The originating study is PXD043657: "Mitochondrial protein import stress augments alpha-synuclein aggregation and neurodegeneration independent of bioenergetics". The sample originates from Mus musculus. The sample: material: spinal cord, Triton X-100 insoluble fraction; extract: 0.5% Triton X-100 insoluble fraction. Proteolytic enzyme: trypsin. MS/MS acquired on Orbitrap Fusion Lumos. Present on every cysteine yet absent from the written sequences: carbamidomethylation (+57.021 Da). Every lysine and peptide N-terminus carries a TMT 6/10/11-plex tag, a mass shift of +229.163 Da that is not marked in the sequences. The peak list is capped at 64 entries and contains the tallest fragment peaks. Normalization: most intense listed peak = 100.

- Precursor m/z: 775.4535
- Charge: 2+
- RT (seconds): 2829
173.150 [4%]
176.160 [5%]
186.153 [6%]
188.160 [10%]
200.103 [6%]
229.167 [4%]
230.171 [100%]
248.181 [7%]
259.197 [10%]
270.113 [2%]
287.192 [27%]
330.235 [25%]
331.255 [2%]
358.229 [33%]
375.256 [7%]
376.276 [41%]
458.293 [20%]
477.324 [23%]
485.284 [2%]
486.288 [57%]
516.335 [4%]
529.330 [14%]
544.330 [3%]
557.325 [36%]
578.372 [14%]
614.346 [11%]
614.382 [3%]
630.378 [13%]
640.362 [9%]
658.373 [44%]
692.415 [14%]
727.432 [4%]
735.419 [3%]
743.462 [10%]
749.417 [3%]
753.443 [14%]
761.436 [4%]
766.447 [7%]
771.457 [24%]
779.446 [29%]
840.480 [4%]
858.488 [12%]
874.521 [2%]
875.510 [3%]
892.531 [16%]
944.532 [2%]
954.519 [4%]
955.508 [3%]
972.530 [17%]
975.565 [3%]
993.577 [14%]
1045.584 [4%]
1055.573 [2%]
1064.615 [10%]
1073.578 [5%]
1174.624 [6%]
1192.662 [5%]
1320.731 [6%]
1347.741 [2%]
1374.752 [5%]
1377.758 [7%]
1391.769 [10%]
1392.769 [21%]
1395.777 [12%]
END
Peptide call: GAQATLSNTTK 99%
Mods: only the fixed ones | Formula: C60[13C]8H118N16[15N]2O22 | Matched intensity: 82% | Bond coverage: 10 of 10 | Protein: Protein flightless-1 homolog (Flii, Q9JJ28) | Residues: 661-671
Peaks accounted for: y1+ = 376.276, y2+ = 477.324, y3+ = 578.372, y4+ = 692.415, y5+ = 779.446, y6+ = 892.531, y7+ = 993.577, y8+ = 1064.615, b1+ = 287.192, b2+ = 358.229, b3+ = 486.288, b4+ = 557.325, b5+ = 658.373, b6+ = 771.457, b7+ = 858.488, b8+ = 972.530, b9+ = 1073.578, b10+ = 1174.624, y5-H2O+ = 761.436, y6-H2O+ = 874.521, y6-NH3+ = 875.510, y7-H2O+ = 975.565, b5-H2O+ = 640.362, b6-H2O+ = 753.443, b7-H2O+ = 840.480, b8-H2O+ = 954.519, b8-NH3+ = 955.508, b9-H2O+ = 1055.573, a1+ = 259.197, a2+ = 330.235, a3+ = 458.293, a4+ = 529.330, a5+ = 630.378, a6+ = 743.462, a8+ = 944.532, a9+ = 1045.584, parent-H2O++ = 766.447, internal AQ = 200.103, intact tag = 230.171